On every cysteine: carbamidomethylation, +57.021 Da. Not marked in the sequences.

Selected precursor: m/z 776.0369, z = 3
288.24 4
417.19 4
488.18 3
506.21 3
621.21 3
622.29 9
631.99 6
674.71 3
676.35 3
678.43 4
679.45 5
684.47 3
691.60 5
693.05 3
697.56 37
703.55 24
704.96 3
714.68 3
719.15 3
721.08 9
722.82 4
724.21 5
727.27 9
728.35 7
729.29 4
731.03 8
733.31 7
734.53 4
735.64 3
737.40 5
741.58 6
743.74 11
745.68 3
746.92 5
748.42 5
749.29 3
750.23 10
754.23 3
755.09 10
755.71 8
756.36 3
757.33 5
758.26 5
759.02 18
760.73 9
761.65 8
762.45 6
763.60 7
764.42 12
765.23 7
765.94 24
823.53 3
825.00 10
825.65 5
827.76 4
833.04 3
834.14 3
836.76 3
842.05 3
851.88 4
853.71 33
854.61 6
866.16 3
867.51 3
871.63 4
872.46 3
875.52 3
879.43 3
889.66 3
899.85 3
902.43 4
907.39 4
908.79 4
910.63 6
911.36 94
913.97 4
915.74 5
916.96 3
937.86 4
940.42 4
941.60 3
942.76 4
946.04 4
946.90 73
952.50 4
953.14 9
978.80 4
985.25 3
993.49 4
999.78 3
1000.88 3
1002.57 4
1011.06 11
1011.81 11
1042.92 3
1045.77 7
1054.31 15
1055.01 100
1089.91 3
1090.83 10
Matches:
1. FASEAN(+0.98)GYQDNIARLEEEIR | fairly high, 85%
PTMs: deamidation on N6; Formula: C99H152N28O37; Precursor error: +0.7 ppm; Bond coverage: 8 of 19; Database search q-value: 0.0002; Protein's organism: Mus musculus
Marked peaks:
y15(2+)	911.36
y16(2+)	946.90
y18-H2O(3+)	697.56
y14(2+)	853.71
y18(3+)	703.55
y18(2+)	1054.31
y12(2+)	743.74
y17(2+) or b18-H2O(2+)	1011.06
y13(2+)	825.00
y10(2+)	622.29
y19(3+)	727.27
b5	506.21
b6	621.21

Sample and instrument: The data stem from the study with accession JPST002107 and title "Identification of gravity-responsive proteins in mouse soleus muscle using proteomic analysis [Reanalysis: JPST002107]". Organism: Mus musculus. Experimental condition: strain: C57BL/6J; material: soleus muscle; treatment: hindlimb unloading. The protein sample was treated with trypsin for digestion. The peptides were measured on LTQ Orbitrap Elite. Fragments were measured at unit resolution, so match them within 0.5 m/z.